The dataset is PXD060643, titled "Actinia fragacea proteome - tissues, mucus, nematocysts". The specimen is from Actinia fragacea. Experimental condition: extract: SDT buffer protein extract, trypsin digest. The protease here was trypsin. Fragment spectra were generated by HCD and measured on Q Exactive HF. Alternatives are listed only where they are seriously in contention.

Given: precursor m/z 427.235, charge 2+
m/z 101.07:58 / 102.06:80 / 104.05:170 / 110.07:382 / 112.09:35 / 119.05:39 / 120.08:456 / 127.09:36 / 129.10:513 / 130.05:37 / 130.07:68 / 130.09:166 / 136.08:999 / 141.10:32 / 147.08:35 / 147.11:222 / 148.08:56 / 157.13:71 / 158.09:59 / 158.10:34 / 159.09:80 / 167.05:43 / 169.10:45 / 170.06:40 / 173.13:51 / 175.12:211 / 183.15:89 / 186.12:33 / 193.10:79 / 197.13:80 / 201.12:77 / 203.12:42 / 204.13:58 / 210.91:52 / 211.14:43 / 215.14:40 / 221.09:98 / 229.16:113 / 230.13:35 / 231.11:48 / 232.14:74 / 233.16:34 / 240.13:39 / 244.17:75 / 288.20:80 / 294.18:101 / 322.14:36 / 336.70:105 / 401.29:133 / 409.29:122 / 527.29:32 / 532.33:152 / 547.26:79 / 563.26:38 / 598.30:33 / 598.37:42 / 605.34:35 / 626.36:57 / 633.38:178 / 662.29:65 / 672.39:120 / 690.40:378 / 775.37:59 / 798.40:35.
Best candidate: YGTMLLR
Confidence in the match: 0.99
Intensity explained: 40%; Bonds covered: 6 of 6; Stretches of unproven order: none
Peak labels:
mz,ion
104.05,imm(M)
112.09,imm(R-NH3)
136.08,imm(Y)
158.09,y1-NH3
175.12,y1
193.10,a2
221.09,b2
288.20,y2
322.14,b3
336.70,y6-H2O^2+
401.29,y3
532.33,y4
633.38,y5
672.39,y6-H2O
690.40,y6